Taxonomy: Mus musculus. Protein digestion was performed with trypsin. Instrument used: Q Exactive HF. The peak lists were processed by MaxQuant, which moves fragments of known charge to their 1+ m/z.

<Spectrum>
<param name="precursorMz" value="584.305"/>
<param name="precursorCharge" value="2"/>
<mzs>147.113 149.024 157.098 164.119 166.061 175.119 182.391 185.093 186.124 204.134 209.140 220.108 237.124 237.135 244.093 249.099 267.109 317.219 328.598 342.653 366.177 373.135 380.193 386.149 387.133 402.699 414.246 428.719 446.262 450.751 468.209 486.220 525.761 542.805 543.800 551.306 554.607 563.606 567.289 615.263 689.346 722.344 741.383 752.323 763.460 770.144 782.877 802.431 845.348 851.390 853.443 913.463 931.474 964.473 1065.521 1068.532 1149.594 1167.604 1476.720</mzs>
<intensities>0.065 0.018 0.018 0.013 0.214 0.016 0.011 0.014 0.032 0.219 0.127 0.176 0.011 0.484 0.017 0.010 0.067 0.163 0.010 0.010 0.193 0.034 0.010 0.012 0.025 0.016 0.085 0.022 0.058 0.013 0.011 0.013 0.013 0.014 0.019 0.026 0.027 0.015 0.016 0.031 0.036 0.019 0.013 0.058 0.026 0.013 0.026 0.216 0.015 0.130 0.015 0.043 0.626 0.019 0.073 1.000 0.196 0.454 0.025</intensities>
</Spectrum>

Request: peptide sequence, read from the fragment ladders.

The neutral mass calculated from the precursor m/z 584.305 and charge 2+ is 1166.595 Da.

y series (read from the C-terminus; start 19.018, water plus a proton):
y1 147.113: +128.095 = K
y2 204.134: +57.021 = G
y3 317.219: +113.085 = L/I
y4 446.262: +129.043 = E
y6 689.346: +243.084 = possibly D + Q, or E + N, or G + W
y7 802.431: +113.085 = L/I
y8 931.474: +129.043 = E
y9 1068.532: +137.058 = H
Last y ion to MH+: 99.07 = V

b series read N-terminus first; origin at a proton (1.007):
b2 237.135: +236.128 = possibly H + V
b3 366.177: +129.042 = E
b ion 722.344: +356.167 = residues left unassigned
b ion 851.390: +129.046 = E
b ion 964.473: +113.083 = L/I
The whole peptide (MH+ - H2O) lies 185.12 above the last b ion, matching possibly G + K

These singly charged ions give only part of the sequence: VHEL[gap 243.084]ELGK. Any L could be I.

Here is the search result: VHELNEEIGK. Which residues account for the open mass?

243.084: NE, 243.086 by calculation
Total: 1166.593 Da calculated, 1166.595 Da from the precursor.

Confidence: 0.99
Annotated peaks:
147.113  y1
186.124  y2-18
204.134  y2
209.140  a2
237.135  b2
244.093  internal-NE
249.099  internal-HE-18
267.109  internal-HE
317.219  y3
366.177  b3
373.135  internal-NEE
380.193  internal-HEL
446.262  y4
486.220  internal-ELNE
525.761  y9-18^2
689.346  y6
722.344  b6
802.431  y7
851.390  b7
913.463  y8-18
931.474  y8
964.473  b8
1068.532  y9
1167.604  precursor